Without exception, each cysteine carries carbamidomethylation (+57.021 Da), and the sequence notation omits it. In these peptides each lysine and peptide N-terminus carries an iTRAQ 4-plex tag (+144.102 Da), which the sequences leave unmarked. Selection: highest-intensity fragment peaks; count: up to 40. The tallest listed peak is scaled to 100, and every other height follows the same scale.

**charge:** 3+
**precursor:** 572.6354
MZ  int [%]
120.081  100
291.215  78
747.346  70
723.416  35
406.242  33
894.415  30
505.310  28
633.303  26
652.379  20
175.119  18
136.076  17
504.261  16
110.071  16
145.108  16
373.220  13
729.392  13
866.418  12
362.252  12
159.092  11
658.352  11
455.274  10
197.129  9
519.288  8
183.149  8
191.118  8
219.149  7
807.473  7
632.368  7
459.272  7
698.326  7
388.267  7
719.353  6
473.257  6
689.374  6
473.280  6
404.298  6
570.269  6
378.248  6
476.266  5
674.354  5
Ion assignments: Imm-F 120.081, whole tag 145.108, y1 291.215, b2 373.220, y2 406.242, a3 476.266, b3 504.261, y3 505.310, b4 633.303, y4 652.379, a5 719.353, y5 723.416, b5 747.346, a6 866.418, b6 894.415
Best hit: T[Formyl]VMENFVAFVDK (0.90)
Modifications: formylation on T1; Elemental formula: C73[13C]6H122N16[15N]2O22S; Monoisotopic mass: 1714.8844 Da; Intensity explained: 69%; Cleavages seen: 10 of 11; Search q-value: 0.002; Taxon: Bos taurus; Observed mass: 1714.884 Da; Residues whose order the peaks leave open: T1-V2

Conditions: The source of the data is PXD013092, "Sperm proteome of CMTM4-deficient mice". The biological material was derived from Mus musculus. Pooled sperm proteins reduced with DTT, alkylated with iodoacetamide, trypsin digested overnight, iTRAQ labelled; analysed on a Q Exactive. Conditions of this sample: material: sperm; itraq mix: Cmtm4 knockout and wild type. Proteins were cut into peptides with trypsin. Spectra were acquired on Q Exactive.